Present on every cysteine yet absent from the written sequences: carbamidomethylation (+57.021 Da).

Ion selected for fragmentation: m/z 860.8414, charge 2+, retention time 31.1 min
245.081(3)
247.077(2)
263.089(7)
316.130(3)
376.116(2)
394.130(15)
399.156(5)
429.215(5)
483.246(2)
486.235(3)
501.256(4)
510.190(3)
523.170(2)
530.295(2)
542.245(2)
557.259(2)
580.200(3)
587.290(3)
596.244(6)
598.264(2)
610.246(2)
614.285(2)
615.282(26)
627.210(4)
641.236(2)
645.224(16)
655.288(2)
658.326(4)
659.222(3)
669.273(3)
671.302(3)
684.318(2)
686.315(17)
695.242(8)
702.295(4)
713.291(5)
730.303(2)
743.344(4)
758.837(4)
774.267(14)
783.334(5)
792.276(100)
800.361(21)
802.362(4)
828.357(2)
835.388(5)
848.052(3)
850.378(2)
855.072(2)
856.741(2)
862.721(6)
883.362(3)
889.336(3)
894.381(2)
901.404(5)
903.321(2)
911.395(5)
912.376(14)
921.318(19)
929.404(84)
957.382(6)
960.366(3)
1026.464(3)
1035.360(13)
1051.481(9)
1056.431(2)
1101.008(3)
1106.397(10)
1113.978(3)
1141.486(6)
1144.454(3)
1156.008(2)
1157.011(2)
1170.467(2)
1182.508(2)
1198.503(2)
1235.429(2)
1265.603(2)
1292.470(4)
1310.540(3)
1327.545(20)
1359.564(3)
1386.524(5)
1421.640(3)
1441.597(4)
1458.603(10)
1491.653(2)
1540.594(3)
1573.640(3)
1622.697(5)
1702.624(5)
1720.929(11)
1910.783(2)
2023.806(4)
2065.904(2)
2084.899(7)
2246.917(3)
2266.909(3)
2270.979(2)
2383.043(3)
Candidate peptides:
* WELGEANEPDGEMDE [confident]
Formula: C71H101N17O31S
Monoisotopic mass: 1719.6570 Da
Share of listed intensity explained: 68%
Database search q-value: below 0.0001
Identified fragments:
792.276 → y7
929.404 → b8
615.282 → b5
800.361 → b7
1327.545 → b12
921.318 → y8
686.315 → b6
645.224 → internal-PDGEMD
394.130 → y3
912.376 → b8-17
774.267 → y7-18
1035.360 → y9
1458.603 → b13
1106.397 → y10
263.089 → y2
1141.486 → b10
429.215 → b3
783.334 → b7-17
399.156 → internal-EPDG
901.404 → a8
911.395 → b8-18
658.326 → a6
1292.470 → y12
580.200 → y5
486.235 → b4
1310.540 → b12-17
1026.464 → b9
1573.640 → b14
245.081 → y2-18
316.130 → b2
1235.429 → y11
523.170 → y4
1198.503 → b11
247.077 → internal-MD
903.321 → y8-18
376.116 → y3-18

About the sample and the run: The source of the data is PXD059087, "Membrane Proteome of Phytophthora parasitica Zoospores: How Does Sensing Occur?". The sample analysed here came from Phytophthora nicotianae. Experimental condition: material: zoospore flagella membrane fraction; time: zoospore stage; medium: V8 liquid medium, then 2% water agar for 7 days, zoospores released in water; extract: membrane-enriched (Mem-PER), SDS-PAGE gel band in-gel tryptic digest. Protease for the digest: trypsin. Note that the instrument was timsTOF Pro.